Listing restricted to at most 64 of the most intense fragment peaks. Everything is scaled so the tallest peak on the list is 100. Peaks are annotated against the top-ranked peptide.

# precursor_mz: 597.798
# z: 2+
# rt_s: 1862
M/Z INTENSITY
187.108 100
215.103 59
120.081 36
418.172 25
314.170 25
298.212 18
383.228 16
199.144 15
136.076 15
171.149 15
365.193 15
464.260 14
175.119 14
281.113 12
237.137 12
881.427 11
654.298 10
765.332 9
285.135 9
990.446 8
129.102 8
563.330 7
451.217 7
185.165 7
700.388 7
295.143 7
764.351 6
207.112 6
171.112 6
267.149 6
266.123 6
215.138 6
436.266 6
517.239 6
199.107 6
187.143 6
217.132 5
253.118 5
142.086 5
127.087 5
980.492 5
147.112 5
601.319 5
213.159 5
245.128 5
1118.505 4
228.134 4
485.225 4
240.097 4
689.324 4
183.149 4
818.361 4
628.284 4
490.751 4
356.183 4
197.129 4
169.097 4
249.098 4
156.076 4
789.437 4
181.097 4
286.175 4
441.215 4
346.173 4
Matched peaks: 120.08 Imm-F, 171.15 int(VV-28), 187.11 a2, 199.14 int(VV), 215.10 b2, 228.13 int(VQ), 266.12 int(QH), 281.11 y2, 285.14 int(HF), 286.18 a3, 298.21 int(VVV), 314.17 b3, 365.19 int(VQH), 418.17 y3, 441.22 y7^2, 464.26 int(VVQH), 490.75 y8^2, 517.24 y4, 654.30 y5, 764.35 y6-18, 765.33 y6-17, 881.43 y7, 980.49 y8
Possible sequences:
1. DVVVQHVHFD [0.99]
Modifications: none
Theoretical neutral mass: 1193.5829 Da
Matched intensity: 62%
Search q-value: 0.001
Observed mass: 1193.581 Da
Order not fixed by the main ion series: D1-V2, V4-Q5, F9-D10

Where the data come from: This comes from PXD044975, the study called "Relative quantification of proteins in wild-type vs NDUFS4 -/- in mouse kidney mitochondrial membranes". The biological source of the sample is Mus musculus. Sample conditions: material: kidney mitochondrial membranes; genotype: Ndufs4 knockout (-/-); health: Leigh syndrome model; time: age 4-5 weeks. Protein cleavage by trypsin. Spectra from Q Exactive HF, fragmentation method HCD.